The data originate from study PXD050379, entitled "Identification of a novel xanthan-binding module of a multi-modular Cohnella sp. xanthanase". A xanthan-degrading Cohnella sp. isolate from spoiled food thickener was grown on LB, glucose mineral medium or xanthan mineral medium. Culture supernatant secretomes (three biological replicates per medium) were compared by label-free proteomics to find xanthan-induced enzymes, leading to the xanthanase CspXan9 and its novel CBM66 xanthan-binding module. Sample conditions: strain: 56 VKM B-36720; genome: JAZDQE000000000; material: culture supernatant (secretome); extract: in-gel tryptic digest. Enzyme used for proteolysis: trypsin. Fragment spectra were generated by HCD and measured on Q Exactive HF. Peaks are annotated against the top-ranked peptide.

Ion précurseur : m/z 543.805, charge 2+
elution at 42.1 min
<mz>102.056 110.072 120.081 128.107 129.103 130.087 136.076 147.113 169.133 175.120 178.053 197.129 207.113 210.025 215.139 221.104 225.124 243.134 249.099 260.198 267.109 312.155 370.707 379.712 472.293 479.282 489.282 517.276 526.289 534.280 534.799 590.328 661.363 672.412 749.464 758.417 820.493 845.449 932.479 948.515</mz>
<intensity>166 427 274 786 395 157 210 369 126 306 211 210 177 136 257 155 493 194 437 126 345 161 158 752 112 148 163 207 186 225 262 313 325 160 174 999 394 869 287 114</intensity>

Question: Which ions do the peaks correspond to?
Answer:
| m/z | ion |
|---|---|
| 147.113 | y1+ |
| 260.198 | y2+ |
| 749.464 | y6+ |
| 820.493 | y7+ |
| 479.282 | y8++ |
| 267.109 | b2+ |
| 129.103 | y1-H2O+ |
| 130.087 | y1-NH3+ |
| 249.099 | b2-H2O+ |
| 102.056 | a1+ |
| 534.799 | precursor-H2O++ |
| 110.072 | immonium H |
| 120.081 | immonium F |

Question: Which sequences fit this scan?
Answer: EHATIQFLK 99%

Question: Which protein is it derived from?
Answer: Ferritin (DFP98_103116, A0A3D9KL03, Cohnella phaseoli), residues 113 to 121; number of other genes with the same peptide: 1.